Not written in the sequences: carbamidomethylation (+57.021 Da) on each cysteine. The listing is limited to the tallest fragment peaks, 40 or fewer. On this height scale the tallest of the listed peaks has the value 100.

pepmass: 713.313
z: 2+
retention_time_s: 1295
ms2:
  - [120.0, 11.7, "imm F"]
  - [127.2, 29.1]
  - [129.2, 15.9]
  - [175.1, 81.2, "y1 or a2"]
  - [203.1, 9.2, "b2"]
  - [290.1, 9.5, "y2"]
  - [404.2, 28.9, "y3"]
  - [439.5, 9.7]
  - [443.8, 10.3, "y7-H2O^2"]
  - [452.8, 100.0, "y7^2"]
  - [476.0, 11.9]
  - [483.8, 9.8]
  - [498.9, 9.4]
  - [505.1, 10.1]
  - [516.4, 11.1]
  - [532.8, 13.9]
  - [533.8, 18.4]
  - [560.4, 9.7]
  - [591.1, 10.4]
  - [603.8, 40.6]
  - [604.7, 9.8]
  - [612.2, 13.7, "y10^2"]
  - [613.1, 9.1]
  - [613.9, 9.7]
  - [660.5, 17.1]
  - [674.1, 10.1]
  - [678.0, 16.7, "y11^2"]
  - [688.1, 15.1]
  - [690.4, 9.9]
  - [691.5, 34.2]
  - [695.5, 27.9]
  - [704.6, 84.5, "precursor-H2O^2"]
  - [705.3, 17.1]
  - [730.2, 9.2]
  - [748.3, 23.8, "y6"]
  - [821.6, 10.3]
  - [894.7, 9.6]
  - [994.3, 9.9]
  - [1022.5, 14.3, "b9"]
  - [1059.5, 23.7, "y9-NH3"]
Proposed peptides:
* AMFGDRTNENDR: secure
Calculated monoisotopic mass: 1424.6103 Da | Explained intensity: 52% | Bond coverage: 6 of 11 | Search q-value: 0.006 | Order not shown by the fragments: F3-D5, T7-E9, D11-R12

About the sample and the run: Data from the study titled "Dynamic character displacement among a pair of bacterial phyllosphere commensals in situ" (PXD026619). Species listed for the study: Rhizobium sp. Leaf68 and Sphingomonas sp. Leaf257. Enzyme: trypsin. Fragment spectra were generated by HCD and measured on Orbitrap Fusion. Expect fragment mass errors of up to 0.5 m/z.